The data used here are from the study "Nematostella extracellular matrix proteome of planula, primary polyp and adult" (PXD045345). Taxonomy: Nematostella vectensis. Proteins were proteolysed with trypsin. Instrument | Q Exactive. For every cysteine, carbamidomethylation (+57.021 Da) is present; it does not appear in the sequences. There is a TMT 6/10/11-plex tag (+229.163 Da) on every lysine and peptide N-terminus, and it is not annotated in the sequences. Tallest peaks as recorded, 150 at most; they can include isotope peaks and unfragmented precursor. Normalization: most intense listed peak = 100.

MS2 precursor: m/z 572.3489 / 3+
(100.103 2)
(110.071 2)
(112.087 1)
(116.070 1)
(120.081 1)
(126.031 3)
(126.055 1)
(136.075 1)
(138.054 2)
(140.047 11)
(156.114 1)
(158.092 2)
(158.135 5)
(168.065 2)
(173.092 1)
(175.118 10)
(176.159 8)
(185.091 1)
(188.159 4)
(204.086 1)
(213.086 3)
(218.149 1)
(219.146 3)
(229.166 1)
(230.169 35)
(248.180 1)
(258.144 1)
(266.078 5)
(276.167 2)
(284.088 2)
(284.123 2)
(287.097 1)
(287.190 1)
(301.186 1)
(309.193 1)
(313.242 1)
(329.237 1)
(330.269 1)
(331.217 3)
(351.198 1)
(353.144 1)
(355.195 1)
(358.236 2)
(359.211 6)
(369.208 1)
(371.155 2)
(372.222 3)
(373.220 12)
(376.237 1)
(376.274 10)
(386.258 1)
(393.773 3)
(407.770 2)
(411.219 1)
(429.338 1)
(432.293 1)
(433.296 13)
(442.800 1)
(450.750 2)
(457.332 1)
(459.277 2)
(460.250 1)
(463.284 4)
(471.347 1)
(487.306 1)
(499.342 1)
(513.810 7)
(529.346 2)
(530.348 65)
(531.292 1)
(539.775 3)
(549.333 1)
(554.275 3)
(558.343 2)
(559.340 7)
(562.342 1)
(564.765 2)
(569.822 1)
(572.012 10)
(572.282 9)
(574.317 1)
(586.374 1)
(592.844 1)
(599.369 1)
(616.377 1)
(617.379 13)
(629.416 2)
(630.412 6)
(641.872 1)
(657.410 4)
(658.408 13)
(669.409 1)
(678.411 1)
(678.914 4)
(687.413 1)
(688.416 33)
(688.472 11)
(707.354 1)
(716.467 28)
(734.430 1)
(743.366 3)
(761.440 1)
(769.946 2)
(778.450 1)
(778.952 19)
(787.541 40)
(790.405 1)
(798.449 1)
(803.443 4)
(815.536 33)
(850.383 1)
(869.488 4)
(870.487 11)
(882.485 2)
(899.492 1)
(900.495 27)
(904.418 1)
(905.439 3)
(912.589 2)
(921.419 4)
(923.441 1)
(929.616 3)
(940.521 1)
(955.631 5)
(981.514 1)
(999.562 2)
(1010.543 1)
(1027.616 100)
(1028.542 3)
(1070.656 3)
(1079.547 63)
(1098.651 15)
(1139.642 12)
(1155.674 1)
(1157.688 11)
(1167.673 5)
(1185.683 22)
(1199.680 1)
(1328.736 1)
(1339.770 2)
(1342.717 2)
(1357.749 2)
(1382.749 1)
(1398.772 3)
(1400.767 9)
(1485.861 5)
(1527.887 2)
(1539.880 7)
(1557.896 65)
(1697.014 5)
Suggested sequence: EKVPDASPGK 0.99
Modifications: only the fixed ones | Elemental formula: C68[13C]12H134N15[15N]3O22 | Theoretical neutral mass: 1714.0234 Da | Precursor mass error: +0.9 ppm | Matched intensity: 53% | Bonds covered: 9 of 9 | Taxon: Nematostella vectensis | Precursor neutral mass: 1714.025 Da
Identified fragments: [(376.274, "y1"), (433.296, "y2"), (530.348, "y3"), (617.379, "y4"), (309.193, "y4(2+)"), (688.416, "y5"), (803.443, "y6"), (900.495, "y7"), (450.750, "y7(2+)"), (999.562, "y8"), (678.914, "y9(2+)"), (359.211, "b1"), (716.467, "b2"), (815.536, "b3"), (912.589, "b4"), (1027.616, "b5"), (1098.651, "b6"), (1185.683, "b7"), (641.872, "b8(2+)"), (599.369, "y4-H2O"), (882.485, "y7-H2O"), (1167.673, "b7-H2O"), (331.217, "a1"), (688.472, "a2"), (787.541, "a3"), (1070.656, "a6"), (1157.688, "a7"), (185.091, "SP internal"), (213.086, "PD internal"), (284.123, "PDA internal"), (371.155, "PDAS internal"), (429.338, "KV-CO internal"), (457.332, "KV internal"), (669.409, "KVPD internal"), (230.169, "cleaved tag")]